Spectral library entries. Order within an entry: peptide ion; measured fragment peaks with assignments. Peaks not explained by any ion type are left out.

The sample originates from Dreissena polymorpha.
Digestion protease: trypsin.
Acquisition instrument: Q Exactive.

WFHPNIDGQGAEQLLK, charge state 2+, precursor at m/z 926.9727
129.066 4 <int. GA>
129.102 42 <y1-H2O>
130.086 13 <y1-NH3>
147.112 25 <y1>
159.092 11 <W immonium>
186.088 3 <int. GQ>
212.103 13 <int. PN>
228.134 3 <int. NI>
235.118 14 <int. HP>
240.097 4 <int. EQ-H2O>
258.108 6 <int. EQ>
260.198 18 <y2>
285.132 5 <int. FH>
306.160 5 <a2>
329.145 3 <int. AEQ>
373.280 12 <y3>
440.212 4 <int. PNID>
453.203 34 <b3-H2O>
471.213 100 <b3>
484.314 11 <y4-NH3>
501.337 6 <y4>
576.764 4 <b10 2+>
625.297 4 <int. PNIDGQ>
691.861 5 <y13 2+>
751.395 21 <y14-H2O 2+>
758.443 5 <y7>
760.396 14 <y14 2+>
910.421 5 <b7>
943.514 33 <y9>
1058.550 13 <y10>
1095.503 11 <b9>
1171.643 5 <y11>
1268.635 6 <y12-NH3>
1285.671 14 <y12>
1352.590 11 <b12>
1365.710 11 <y13-NH3>
1382.731 76 <y13>
1480.667 5 <b13>
ID confidence: almost certain